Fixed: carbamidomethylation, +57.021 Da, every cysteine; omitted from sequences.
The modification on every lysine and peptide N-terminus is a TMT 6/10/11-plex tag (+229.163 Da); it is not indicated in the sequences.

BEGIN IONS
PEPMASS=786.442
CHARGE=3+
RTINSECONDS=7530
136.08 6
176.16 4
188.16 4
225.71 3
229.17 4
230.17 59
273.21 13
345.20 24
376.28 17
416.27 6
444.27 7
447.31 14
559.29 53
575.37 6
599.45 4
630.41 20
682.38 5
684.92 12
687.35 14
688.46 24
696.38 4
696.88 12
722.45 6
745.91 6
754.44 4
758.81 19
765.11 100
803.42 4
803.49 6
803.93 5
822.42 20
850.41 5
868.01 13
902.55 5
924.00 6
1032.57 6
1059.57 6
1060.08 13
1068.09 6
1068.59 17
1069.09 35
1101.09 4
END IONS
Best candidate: DVDGAYM[Oxidation]TKVDLQAK
How sure: 99%
Next best: -
Mods: oxidation on M7
Theoretical neutral mass: 2356.2917 Da
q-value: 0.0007
Protein match: Keratin, type II cytoskeletal 1 (KRT1, P04264)
Position in protein: 290-304
Residues the ladder does not order: G4-A5, M7-T8
Labelled peaks: 136.08: Imm-Y | 230.17: intact tag | 345.20: b1 | 376.28: y1 | 416.27: a2 | 444.27: b2 | 447.31: y2 | 559.29: b3 | 575.37: y3 | 630.41: y7^2 | 687.35: b5 | 688.46: y4 | 722.45: y9-64^2 | 754.44: y9^2 | 765.11: prec-64^3 | 803.49: y5 | 822.42: a6 | 850.41: b6 | 902.55: y6

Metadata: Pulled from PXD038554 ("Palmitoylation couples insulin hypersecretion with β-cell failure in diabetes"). The sample was prepared from Mus musculus. Sample conditions: material: pancreatic islets; extract: acyl-RAC palmitoylated protein enrichment. Digested with trypsin. Measurements were performed with Q Exactive HF as the instrument.